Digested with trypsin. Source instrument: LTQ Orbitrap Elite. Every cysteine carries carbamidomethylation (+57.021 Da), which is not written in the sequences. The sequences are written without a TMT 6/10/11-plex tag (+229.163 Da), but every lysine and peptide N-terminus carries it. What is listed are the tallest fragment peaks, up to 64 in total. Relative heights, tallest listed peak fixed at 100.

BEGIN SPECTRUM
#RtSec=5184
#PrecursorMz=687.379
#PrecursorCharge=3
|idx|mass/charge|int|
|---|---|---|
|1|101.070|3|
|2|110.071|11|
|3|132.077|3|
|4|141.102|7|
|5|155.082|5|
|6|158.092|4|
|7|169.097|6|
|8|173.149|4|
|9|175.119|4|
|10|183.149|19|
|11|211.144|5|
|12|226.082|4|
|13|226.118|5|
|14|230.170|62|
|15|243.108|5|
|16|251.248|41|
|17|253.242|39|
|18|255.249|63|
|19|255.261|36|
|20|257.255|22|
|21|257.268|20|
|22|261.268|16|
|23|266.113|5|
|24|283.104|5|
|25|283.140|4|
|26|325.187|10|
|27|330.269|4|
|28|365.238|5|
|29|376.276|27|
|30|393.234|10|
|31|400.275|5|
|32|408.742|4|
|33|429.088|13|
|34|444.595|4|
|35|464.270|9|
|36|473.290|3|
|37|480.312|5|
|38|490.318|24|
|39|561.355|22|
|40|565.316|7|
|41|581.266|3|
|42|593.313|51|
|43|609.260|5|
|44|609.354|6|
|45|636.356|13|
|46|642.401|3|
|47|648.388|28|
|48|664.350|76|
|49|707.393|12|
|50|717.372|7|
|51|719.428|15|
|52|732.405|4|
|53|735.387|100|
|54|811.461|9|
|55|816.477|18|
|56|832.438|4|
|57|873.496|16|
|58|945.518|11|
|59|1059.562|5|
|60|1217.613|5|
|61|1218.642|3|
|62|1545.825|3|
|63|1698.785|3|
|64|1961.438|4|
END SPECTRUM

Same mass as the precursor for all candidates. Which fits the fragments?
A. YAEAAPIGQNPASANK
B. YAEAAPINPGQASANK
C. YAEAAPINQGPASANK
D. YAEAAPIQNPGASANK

Result: C, YAEAAPINQGPASANK.

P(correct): 99%
Interpreted peaks:
y(1)	376.276
y(2)	490.318
y(3)	561.355
y(4)	648.388
y(5)	719.428
y(6)	816.477
y(6)(2+)	408.742
y(7)	873.496
b(1)	393.234
b(2)	464.270
b(3)	593.313
b(4)	664.350
b(5)	735.387
b(6)	832.438
b(7)	945.518
b(8)	1059.562
y(2)-NH3	473.290
b(5)-H2O	717.372
a(1)	365.238
a(3)	565.316
a(4)	636.356
a(5)	707.393
int(AP-CO)	141.102
int(GP)	155.082
int(AP)	169.097
int(PI-CO)	183.149
int(PI)	211.144
int(GPA)	226.118
int(NQ)	243.108
int(QGP)	283.140
int(PIN)	325.187
imm. Q	101.070
whole tag	230.170